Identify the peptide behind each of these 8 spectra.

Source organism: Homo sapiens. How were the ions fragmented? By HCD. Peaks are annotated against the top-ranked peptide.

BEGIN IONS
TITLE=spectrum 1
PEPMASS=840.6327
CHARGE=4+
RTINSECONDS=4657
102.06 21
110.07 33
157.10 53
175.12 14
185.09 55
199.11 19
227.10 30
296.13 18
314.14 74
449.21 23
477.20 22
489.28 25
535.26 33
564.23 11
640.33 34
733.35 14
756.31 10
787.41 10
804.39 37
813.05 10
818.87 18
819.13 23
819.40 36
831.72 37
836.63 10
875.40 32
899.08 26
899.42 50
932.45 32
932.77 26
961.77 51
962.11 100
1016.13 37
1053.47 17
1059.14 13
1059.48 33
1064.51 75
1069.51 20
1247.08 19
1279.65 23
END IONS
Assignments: 102.06 Imm-E, 110.07 Imm-H, 175.12 y1, 199.11 a2, 227.10 b2, 449.21 a4, 477.20 b4, 489.28 y4, 535.26 y9^2, 640.33 y11^2, 733.35 y6, 756.31 b16-H2O^2, 804.39 y7, 932.45 y8, 961.77 y28^3, 962.11 y28^3 isotope, 1064.51 y19^2, 1069.51 y9, 1279.65 y11
Proposed sequence: PEYSTAM[+15.9949]GAGGGHPEAFESSTPLHQAEDSQVR (0.90)
Formula: C141H211N41O53S; Species: Homo sapiens

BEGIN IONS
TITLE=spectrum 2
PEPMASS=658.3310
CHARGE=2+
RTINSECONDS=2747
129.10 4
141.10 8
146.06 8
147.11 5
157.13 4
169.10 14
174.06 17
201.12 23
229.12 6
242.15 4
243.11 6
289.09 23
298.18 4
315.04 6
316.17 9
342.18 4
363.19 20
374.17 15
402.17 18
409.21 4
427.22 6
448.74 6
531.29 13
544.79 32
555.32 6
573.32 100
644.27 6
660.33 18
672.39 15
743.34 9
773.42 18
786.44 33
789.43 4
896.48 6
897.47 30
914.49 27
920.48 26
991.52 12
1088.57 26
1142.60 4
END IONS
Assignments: 129.10 y1-H2O, 146.06 a1, 147.11 y1, 174.06 b1, 201.12 internal LS, 229.12 internal DI, 242.15 internal IQ, 243.11 internal QN, 289.09 b2, 298.18 internal PLS, 342.18 internal QNV, 363.19 y3, 374.17 a3, 402.17 b3, 427.22 internal PLSE, 448.74 y8-H2O^2, 555.32 y5-H2O, 573.32 y5, 644.27 b5, 672.39 y6, 743.34 b6, 786.44 y7, 896.48 y8-H2O, 897.47 y8-NH3, 914.49 y8, 1142.60 y10
Proposed sequence: [+42.0106]-MDIQNVPLSEK (0.99)
Formula: C56H94N14O20S; Species: Homo sapiens

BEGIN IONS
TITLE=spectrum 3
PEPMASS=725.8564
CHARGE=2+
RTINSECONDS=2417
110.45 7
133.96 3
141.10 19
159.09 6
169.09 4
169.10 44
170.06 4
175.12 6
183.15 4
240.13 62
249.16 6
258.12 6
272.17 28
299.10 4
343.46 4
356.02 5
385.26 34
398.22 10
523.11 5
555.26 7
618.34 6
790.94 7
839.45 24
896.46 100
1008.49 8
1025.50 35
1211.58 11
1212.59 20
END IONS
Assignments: 141.10 a2, 159.09 Imm-W, 169.10 b2, 175.12 y1, 240.13 b3, 258.12 internal AW, 272.17 y2, 385.26 y3, 555.26 b5, 839.45 y7, 896.46 y8, 1008.49 y9-NH3, 1025.50 y9, 1211.58 y10
Proposed sequence: PAAWEGPNQDLPR (0.99)
Formula: C64H95N19O20; Species: Homo sapiens

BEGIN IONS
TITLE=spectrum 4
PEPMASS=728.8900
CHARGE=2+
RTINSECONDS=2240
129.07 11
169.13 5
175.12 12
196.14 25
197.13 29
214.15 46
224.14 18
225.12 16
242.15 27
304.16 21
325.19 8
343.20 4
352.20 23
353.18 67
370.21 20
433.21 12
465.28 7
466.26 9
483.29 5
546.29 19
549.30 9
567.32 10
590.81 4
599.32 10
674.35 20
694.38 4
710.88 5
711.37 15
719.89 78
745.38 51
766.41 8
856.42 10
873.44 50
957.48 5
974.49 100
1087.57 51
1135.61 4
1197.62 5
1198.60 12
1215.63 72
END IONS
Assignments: 175.12 y1, 214.15 a2, 224.14 b2-H2O, 225.12 b2-NH3, 242.15 b2, 304.16 y2, 325.19 internal QLT-H2O, 343.20 internal QLT, 352.20 b3-H2O, 353.18 b3-NH3, 370.21 b3, 433.21 y3, 465.28 b4-H2O, 466.26 b4-NH3, 483.29 b4, 546.29 y4, 567.32 b5-NH3, 599.32 y10-H2O^2, 674.35 y5, 694.38 b6-H2O, 719.89 prec-H2O^2, 745.38 y6, 766.41 b7-NH3, 856.42 y7-NH3, 873.44 y7, 974.49 y8, 1087.57 y9, 1135.61 b10-H2O, 1197.62 y10-H2O, 1198.60 y10-NH3, 1215.63 y10
Proposed sequence: QIQLTQAQLEER (0.99)
Formula: C61H105N19O22; Species: Homo sapiens

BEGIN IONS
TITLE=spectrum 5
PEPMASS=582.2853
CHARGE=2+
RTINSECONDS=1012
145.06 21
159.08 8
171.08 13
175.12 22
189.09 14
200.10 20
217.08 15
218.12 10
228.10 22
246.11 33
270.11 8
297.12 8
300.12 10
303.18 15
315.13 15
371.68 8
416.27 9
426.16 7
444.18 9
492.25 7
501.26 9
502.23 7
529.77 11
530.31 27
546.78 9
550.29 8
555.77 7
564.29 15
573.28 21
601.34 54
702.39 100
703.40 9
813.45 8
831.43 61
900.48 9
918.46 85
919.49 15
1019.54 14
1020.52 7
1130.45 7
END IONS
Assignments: 145.06 b2, 159.08 internal GT, 171.08 internal TS-H2O, 175.12 y1, 189.09 internal TS, 217.08 internal SE, 218.12 a3, 228.10 b3-H2O, 246.11 b3, 303.18 y2, 315.13 b4-H2O, 444.18 b5-H2O, 501.26 y9-H2O^2, 529.77 y10-H2O^2, 530.31 y4, 573.28 prec-H2O^2, 601.34 y5, 702.39 y6, 831.43 y7, 918.46 y8
Proposed sequence: SGTSETANIQR (0.99)
Formula: C45H78N16O20; Species: Homo sapiens

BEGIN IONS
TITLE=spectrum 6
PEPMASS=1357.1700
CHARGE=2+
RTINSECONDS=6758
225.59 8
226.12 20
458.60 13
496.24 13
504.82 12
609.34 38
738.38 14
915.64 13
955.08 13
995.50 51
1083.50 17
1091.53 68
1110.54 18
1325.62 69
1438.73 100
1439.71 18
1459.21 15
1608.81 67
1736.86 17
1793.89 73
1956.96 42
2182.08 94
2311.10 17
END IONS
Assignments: 226.12 internal PQ, 609.34 y5, 738.38 y6, 995.50 y8, 1091.53 y19^2, 1110.54 y9, 1325.62 y11, 1438.73 y12, 1608.81 y14, 1736.86 y15, 1793.89 y16, 1956.96 y17, 2182.08 y19, 2311.10 y20
Proposed sequence: LTSTEPQYGQGILSQDAWESLFSR (0.90)
Formula: C120H181N31O41; Species: Homo sapiens

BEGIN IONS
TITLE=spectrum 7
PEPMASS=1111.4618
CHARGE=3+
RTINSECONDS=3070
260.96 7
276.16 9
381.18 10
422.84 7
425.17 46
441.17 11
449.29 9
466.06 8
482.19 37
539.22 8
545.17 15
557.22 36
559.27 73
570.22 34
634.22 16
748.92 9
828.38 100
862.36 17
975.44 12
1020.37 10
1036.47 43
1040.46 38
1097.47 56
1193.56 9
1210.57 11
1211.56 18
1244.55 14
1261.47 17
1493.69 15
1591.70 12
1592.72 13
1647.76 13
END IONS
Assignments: 276.16 y2, 381.18 internal DAPP, 425.17 internal PPDD, 441.17 b6-CH4SO, 482.19 internal PPDDG, 557.22 internal PSEAGD, 559.27 y5, 570.22 b7-CH4SO, 634.22 b7, 828.38 y8, 1036.47 y21^2, 1040.46 y10, 1097.47 y11, 1210.57 y12, 1261.47 b14, 1493.69 y15, 1647.76 y17
Proposed sequence: GGGDM[+15.9949]AEPSEAGDAPPDDGPPGELGPDGPDGPEEK (0.90)
Formula: C136H202N36O60S; Species: Homo sapiens

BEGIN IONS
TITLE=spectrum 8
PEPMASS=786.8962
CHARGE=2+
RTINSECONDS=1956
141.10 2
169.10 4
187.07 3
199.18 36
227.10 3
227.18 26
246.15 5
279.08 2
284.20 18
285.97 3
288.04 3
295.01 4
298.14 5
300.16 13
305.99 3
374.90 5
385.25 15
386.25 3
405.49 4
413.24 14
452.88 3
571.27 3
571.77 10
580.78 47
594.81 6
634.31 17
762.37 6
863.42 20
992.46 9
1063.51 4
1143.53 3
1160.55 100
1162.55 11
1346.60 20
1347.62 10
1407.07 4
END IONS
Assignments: 141.10 internal PA-CO, 169.10 internal PA, 187.07 internal GE, 199.18 a2, 227.10 internal EP, 227.18 b2, 246.15 y2, 284.20 b3, 298.14 internal EPA, 300.16 internal LGE, 385.25 a4, 413.24 b4, 571.77 y11-H2O^2, 580.78 y11^2, 634.31 y6, 762.37 y7, 863.42 y8, 992.46 y9, 1063.51 y10, 1143.53 y11-NH3, 1160.55 y11, 1346.60 y13
Proposed sequence: LLGEPAETQGTTEAR (0.99)
Formula: C65H109N19O26; Species: Homo sapiens